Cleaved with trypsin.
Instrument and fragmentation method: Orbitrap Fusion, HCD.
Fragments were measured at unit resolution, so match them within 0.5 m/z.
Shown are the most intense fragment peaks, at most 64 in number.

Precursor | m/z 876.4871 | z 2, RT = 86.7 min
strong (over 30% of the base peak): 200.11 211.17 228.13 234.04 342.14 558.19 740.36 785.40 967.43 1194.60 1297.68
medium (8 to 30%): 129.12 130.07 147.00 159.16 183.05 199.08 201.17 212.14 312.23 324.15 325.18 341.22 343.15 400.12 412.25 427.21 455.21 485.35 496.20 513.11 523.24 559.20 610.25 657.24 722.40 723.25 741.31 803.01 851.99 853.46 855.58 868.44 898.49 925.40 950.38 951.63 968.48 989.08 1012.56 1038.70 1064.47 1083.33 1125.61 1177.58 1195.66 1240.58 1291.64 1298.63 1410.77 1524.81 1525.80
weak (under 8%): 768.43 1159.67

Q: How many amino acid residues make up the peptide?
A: Residues: 16.

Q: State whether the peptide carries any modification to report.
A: No, none.

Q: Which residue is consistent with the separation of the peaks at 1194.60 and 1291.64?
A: The gap is 97.04, which matches proline (P), residue mass 97.05.

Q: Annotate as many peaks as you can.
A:
228.13: b2
200.11: a2
342.14: b3
558.19: y5
1297.68: y12
740.36: b7
785.40: y7
1194.60: b11
211.17: b2-17
967.43: b9
234.04: y2
1298.63: y12 isotope
147.00: y1
325.18: b3-17
455.21: b4
898.49: y8
1195.66: b11 isotope
1012.56: y9
1410.77: y13
723.25: b7-17
968.48: b9 isotope
1524.81: y14
1125.61: y10
657.24: y6
1177.58: b11-17
1240.58: y11
722.40: b7-18
741.31: b7 isotope
559.20: y5 isotope
950.38: b9-17
1525.80: y14 isotope
427.21: a4
610.25: b6-17
1291.64: b12
324.15: b3-18
768.43: y7-17

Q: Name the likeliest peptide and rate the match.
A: NINIGDLNIKVPNLSQ
Confidence: almost certain, 99%

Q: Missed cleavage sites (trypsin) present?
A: 1, on the C-terminal side of K10.